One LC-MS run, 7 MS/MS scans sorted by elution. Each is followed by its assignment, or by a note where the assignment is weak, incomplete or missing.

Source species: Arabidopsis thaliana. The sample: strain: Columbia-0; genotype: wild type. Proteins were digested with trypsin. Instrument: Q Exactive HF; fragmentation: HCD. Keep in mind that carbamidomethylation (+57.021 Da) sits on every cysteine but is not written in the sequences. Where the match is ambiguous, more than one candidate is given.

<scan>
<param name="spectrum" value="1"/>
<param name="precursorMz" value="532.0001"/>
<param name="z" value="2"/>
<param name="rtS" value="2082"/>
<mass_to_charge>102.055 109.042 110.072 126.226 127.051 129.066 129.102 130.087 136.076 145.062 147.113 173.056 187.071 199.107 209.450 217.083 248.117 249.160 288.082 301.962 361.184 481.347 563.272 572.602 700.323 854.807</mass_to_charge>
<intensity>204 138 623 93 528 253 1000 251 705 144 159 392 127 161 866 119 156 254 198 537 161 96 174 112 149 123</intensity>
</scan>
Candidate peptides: unidentified

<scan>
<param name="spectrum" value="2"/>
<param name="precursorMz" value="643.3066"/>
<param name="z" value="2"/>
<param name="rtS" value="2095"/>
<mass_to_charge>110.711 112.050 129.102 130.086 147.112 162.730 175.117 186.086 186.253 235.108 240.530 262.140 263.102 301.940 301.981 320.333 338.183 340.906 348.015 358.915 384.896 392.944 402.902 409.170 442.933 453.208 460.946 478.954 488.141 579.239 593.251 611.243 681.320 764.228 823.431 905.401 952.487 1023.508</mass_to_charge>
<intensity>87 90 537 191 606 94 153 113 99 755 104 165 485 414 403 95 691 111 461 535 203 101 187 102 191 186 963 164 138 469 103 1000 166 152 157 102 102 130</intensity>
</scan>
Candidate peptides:
1. DFAENKAEYAK - high, 90%
Marked peaks:
  129.102 y1-H2O+
  130.086 y1-NH3+
  147.112 y1+
  235.108 a2+
  263.102 b2+
  453.208 b8++
  823.431 y7+
  905.401 b8+
  952.487 y8+
  1023.508 y9+

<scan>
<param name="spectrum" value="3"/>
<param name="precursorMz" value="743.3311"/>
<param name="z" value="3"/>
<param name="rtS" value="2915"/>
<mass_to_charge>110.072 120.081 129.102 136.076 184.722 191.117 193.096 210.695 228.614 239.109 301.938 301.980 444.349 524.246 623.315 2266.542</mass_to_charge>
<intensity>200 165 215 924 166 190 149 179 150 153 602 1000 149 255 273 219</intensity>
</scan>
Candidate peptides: no reliable match

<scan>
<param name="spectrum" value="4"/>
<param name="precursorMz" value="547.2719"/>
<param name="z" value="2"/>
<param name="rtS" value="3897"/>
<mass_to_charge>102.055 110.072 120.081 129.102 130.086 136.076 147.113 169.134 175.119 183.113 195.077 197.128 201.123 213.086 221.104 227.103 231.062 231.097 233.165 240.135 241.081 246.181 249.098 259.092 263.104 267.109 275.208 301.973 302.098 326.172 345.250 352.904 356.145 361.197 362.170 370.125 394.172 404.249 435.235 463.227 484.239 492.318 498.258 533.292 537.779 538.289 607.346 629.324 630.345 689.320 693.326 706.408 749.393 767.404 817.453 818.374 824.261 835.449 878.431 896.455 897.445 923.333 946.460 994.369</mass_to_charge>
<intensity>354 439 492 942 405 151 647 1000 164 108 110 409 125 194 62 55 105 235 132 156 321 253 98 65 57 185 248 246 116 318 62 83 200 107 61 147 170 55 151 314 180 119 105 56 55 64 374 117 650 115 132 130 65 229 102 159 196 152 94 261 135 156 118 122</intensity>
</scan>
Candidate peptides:
1. EEEVDFVVK - very high, 98%
Marked peaks:
  102.055 a1+
  120.081 imm F
  129.102 y1-H2O+
  130.086 y1-NH3+
  147.113 y1+
  231.097 a2+
  241.081 b2-H2O+
  246.181 y2+
  259.092 b2+
  345.250 y3+
  362.170 int VDF
  370.125 b3-H2O+
  492.318 y4+
  607.346 y5+
  706.408 y6+
  817.453 y7-H2O+
  835.449 y7+

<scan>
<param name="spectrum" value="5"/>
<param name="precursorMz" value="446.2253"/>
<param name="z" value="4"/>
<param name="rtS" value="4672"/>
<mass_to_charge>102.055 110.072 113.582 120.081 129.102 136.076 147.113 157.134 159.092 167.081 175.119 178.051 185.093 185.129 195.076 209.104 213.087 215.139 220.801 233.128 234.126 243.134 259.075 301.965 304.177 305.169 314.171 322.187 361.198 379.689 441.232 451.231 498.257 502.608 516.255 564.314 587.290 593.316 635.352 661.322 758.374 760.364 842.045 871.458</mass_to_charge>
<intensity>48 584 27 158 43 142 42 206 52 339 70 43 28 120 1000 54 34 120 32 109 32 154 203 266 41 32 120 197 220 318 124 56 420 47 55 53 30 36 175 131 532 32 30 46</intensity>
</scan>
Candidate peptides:
1. EM[Oxidation]AIHALEIPYHWR - very high, 98%
Marked peaks:
  102.055 a1+
  110.072 imm H
  136.076 imm Y
  157.134 int AI-CO
  159.092 imm W
  175.119 y1+
  185.129 int AI
  209.104 int HA
  213.087 b2-CH4SO+
  215.139 int LE-CO
  243.134 int LE
  259.075 b2-H2O+
  314.171 int ALE
  322.187 int AIH
  361.198 y2+
  379.689 y5++
  441.232 y10+++
  451.231 int HALE
  498.257 y3+
  502.608 y12+++
  661.322 y4+
  758.374 y5+
  871.458 y6+

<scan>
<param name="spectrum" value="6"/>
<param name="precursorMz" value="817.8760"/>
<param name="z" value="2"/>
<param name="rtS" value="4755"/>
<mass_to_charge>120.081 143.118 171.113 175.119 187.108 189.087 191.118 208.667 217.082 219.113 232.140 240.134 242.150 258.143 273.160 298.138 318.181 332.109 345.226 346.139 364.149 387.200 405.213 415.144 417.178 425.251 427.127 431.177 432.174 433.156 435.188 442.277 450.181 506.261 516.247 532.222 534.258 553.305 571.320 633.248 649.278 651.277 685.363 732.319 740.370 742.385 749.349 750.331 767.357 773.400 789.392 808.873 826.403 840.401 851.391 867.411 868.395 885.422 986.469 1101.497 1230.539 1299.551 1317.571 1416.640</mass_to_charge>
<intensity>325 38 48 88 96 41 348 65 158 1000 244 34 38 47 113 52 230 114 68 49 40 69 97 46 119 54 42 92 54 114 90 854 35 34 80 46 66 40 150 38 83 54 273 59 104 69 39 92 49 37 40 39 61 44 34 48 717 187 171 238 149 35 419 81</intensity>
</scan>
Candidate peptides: unknown

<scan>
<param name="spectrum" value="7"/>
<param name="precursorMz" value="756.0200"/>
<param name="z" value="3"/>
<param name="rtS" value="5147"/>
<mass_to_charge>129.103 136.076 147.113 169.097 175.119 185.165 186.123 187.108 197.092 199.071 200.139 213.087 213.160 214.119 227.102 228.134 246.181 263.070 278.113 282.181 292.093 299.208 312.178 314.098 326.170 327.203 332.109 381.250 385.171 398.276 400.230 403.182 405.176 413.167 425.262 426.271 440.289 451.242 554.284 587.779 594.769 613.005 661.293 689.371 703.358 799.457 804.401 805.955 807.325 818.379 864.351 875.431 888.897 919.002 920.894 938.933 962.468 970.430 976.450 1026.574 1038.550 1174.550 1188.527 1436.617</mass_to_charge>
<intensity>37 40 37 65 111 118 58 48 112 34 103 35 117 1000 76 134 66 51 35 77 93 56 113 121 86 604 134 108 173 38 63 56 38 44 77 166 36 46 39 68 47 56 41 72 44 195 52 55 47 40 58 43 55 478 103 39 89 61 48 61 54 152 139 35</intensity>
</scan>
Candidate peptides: not identified